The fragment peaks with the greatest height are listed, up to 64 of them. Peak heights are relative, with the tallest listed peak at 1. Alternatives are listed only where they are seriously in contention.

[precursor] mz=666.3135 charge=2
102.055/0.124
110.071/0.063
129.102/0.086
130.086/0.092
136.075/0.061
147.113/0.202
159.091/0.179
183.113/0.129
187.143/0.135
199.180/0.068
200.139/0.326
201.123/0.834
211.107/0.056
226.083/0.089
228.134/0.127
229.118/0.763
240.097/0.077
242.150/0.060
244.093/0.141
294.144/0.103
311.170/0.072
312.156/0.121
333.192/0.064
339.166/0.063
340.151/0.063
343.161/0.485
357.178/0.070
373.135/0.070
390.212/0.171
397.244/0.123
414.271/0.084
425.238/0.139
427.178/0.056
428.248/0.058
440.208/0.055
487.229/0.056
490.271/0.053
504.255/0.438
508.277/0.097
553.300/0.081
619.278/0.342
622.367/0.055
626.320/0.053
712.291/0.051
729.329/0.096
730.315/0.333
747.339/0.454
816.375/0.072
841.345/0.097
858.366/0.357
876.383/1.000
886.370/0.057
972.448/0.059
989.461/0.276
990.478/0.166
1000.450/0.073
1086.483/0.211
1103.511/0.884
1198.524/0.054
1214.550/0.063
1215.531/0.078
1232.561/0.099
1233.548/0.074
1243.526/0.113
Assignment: VENLEQDNGWK - 50%; else VENIEQDNGWK - 50%
Precursor neutral mass: 1330.612 Da
Fragment ions under the best match:
- imm E, 102.055
- y1-18, 129.102
- y1-17, 130.086
- y1, 147.113
- imm W, 159.091
- int(NL-28), 200.139
- a2, 201.123
- b2-18, 211.107
- int(EN-18), 226.083
- int(NL), 228.134
- b2, 229.118
- int(EN), 244.093
- y2, 333.192
- int(ENL-18), 339.166
- b3, 343.161
- int(ENL), 357.178
- int(EQD), 373.135
- y3, 390.212
- y4-17, 487.229
- y4, 504.255
- y5, 619.278
- y6-18, 729.329
- y6-17, 730.315
- y6, 747.339
- y7-18, 858.366
- y7, 876.383
- y8-17, 972.448
- y8, 989.461
- y9-17, 1086.483
- y9, 1103.511
- y10-18, 1214.550
- y10-17, 1215.531
- y10, 1232.561

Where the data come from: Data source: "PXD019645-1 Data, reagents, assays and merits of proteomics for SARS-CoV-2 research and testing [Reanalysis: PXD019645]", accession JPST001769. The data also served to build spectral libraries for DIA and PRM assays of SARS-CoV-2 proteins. Proteins were proteolysed with trypsin. Source instrument: Orbitrap Fusion Lumos.